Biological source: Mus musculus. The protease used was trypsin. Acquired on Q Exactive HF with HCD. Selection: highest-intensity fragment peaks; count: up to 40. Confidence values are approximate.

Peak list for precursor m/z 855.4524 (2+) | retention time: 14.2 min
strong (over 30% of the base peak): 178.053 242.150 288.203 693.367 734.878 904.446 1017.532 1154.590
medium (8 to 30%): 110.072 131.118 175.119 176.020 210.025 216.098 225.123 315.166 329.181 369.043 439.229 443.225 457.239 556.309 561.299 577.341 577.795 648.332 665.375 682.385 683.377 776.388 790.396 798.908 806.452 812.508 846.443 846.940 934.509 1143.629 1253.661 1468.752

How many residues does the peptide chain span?
Number of residues: 15.

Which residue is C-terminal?
R, that is, arginine.

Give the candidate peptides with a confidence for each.
IQSQVHLQQSGSELR [0.99]

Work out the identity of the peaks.
110.072 -> Imm-H; 175.119 -> y1; 216.098 -> int(QS); 225.123 -> b2-17; 242.150 -> b2; 288.203 -> y2; 315.166 -> int(SQV); 329.181 -> b3; 439.229 -> b4-18; 443.225 -> int(QSQV); 457.239 -> b4; 556.309 -> b5; 561.299 -> y5; 577.795 -> y10^2; 648.332 -> y6; 665.375 -> a6; 693.367 -> b6; 734.878 -> y13^2; 776.388 -> y7; 790.396 -> y14-17^2; 798.908 -> y14^2; 806.452 -> b7; 846.443 -> parent-18^2; 846.940 -> parent-17^2; 904.446 -> y8; 934.509 -> b8; 1017.532 -> y9; 1154.590 -> y10; 1253.661 -> y11; 1468.752 -> y13